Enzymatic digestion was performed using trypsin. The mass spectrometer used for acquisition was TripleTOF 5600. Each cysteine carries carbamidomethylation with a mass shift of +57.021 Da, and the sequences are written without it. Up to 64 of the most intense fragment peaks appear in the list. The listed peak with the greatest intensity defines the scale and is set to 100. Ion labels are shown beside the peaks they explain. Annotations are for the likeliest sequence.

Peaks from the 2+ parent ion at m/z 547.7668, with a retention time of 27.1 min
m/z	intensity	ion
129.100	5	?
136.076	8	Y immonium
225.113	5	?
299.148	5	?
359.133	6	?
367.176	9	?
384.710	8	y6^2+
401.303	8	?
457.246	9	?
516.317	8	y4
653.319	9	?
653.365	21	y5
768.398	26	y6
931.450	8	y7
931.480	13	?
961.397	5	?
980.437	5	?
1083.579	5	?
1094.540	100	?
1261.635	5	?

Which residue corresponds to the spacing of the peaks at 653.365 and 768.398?
Observed difference: 115.033. Matching residue: aspartate (D). Residue mass: 115.027.

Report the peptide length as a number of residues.
The peptide is 8 residues long.

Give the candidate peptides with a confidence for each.
YYDHDLLR (near certain)

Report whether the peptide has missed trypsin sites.
No, none.

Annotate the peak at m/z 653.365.
The ion observed at m/z 653.365 is y5. It represents the last 5 residues (HDLLR), charge 1+.